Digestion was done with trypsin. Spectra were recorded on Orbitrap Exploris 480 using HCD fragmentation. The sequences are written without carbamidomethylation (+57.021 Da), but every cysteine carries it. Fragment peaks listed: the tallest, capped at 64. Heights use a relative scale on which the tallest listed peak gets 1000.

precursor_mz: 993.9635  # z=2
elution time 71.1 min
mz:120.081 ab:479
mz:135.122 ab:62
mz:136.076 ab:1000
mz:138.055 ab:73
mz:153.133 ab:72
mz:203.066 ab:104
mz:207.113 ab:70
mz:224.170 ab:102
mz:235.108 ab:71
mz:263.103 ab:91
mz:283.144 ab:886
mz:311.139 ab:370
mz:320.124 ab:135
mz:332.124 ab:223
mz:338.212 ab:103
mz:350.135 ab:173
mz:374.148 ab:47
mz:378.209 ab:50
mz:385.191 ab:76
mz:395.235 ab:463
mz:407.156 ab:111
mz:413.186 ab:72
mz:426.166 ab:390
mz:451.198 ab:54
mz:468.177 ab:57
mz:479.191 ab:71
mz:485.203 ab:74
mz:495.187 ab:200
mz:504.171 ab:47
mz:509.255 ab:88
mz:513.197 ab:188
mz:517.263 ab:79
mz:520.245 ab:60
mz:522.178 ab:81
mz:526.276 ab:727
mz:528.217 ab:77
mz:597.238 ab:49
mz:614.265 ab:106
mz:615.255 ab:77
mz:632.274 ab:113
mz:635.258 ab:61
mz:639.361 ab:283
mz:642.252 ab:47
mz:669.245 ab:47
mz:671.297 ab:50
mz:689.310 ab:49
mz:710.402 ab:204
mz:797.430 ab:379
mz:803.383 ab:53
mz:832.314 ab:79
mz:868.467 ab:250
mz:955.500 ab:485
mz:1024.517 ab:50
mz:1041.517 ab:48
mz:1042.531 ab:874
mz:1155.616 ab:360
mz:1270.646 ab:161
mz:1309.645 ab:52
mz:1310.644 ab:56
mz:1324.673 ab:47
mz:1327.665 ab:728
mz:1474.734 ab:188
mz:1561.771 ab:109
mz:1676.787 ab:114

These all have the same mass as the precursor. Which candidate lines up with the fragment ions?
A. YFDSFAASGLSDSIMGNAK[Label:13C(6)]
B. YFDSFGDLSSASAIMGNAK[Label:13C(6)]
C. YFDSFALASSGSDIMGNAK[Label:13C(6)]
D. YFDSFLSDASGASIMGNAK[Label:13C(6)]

Candidate B. Matching b and y ions: 14 for A, 21 for B, 13 for C and 14 for D.

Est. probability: 99%
Fragment ions:
120.081 imm F
135.122 y1-H2O+
136.076 imm Y
153.133 y1+
203.066 DS internal
207.113 SF-CO internal
224.170 y2+
235.108 SF internal
263.103 FD internal
283.144 a2+
311.139 b2+
320.124 FGD internal
332.124 FDS-H2O internal
338.212 y3+
350.135 FDS internal
374.148 MGNA internal
378.209 y4-NH3+
395.235 y4+
407.156 DSFG internal
426.166 b3+
485.203 a4+
495.187 b4-H2O+
509.255 y5-NH3+
513.197 b4+
526.276 y5+
639.361 y6+
642.252 b5-H2O+
710.402 y7+
797.430 y8+
832.314 b7+
868.467 y9+
955.500 y10+
1024.517 y11-H2O+
1042.531 y11+
1155.616 y12+
1270.646 y13+
1309.645 y14-H2O+
1310.644 y14-NH3+
1327.665 y14+
1474.734 y15+
1561.771 y16+
1676.787 y17+